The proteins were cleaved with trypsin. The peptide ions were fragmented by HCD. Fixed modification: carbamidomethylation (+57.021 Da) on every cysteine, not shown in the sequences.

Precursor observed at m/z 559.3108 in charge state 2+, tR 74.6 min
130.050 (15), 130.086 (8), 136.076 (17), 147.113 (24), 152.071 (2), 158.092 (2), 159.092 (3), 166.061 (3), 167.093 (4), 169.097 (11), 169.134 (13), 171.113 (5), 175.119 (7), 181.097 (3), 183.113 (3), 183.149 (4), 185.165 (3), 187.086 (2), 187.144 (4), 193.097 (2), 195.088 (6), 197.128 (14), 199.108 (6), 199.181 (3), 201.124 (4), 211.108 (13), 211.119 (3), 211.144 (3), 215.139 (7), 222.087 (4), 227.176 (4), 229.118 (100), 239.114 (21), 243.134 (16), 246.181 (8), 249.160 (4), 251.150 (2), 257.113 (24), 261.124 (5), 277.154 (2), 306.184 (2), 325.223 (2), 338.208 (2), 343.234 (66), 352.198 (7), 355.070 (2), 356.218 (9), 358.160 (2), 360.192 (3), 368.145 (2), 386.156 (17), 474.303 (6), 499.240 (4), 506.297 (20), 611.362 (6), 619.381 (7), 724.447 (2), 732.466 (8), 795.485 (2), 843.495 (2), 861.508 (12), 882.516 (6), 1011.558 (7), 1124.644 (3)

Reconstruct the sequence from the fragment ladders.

The precursor ion (m/z 559.3108, charge 2+) has a neutral mass of 1116.607 Da.

From the C-terminus, the y series, with water plus one proton (19.018) as its origin:
y1 147.113: +128.095 = K
y2 246.181: +99.068 = V
y3 343.234: +97.053 = P
y4 506.297: +163.063 = Y
y5 619.381: +113.084 = L/I
y6 732.466: +113.085 = L/I
y7 861.508: +129.042 = E
From the last y ion up to MH+: 256.11 = possibly Q + Q

b ions: N-terminus first, starting mass one proton (1.007):
b2 257.113: +256.106 = possibly Q + Q
b3 386.156: +129.043 = E
b4 499.240: +113.084 = L/I

From these steps alone: {256.106}ELLYPVK. Each L may be isoleucine.

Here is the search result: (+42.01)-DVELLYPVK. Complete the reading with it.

256.106: (+42.01)-DV, 256.106 by calculation
Whole peptide: calculated 1116.607 Da, measured 1116.607.

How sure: secure
Identified fragments: 130.050 = a1, 130.086 = y1-NH3, 136.076 = immonium Y, 147.113 = y1, 169.134 = internal PV-CO, 197.128 = internal PV, 199.181 = internal LL-CO, 215.139 = internal EL-CO, 227.176 = internal LL, 229.118 = a2, 243.134 = internal EL, 246.181 = y2, 249.160 = internal LY-CO, 257.113 = b2, 261.124 = internal YP, 277.154 = internal LY, 325.223 = y3-H2O, 338.208 = internal ELL-H2O, 343.234 = y3, 356.218 = internal ELL, 358.160 = a3, 360.192 = internal YPV, 368.145 = b3-H2O, 386.156 = b3, 499.240 = b4, 506.297 = y4, 619.381 = y5, 732.466 = y6, 843.495 = y7-H2O, 861.508 = y7